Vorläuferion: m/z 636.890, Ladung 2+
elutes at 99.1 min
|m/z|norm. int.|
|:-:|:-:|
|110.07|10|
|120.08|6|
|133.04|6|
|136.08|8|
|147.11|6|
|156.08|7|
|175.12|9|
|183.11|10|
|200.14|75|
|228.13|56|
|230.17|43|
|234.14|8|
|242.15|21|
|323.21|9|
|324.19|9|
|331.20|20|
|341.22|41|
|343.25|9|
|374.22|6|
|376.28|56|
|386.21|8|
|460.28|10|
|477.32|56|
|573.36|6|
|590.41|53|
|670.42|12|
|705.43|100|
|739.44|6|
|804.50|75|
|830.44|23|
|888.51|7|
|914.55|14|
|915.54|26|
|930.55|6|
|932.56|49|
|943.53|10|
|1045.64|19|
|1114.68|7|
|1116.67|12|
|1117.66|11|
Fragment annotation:
mz,ion
200.14,a2
228.13,b2
230.17,intact tag
242.15,internal-LQ
323.21,b3-H2O
324.19,b3-NH3
341.22,b3
376.28,y1
477.32,y2
590.41,y3
705.43,y4
804.50,y5
914.55,y6-H2O
915.54,y6-NH3
932.56,y6
1045.64,y7
Sequence: NLLQVDLTK[TMT6plex]
Confidence: very high
Modifications: a TMT 6/10/11-plex tag on K9; Chemical formula: C54[13C]4H102N13[15N]O17; Calculated mass: 1271.7652 Da; Matched intensity: 76%; Bonds covered: 7 of 8; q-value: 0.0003; Order taken from the database: N1-L2

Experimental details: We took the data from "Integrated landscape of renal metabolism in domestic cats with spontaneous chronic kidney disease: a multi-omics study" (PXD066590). This sample is of Felis catus origin. Conditions of this sample: material: kidney medulla. enzyme=trypsin. The peptides were measured on Orbitrap Fusion Lumos.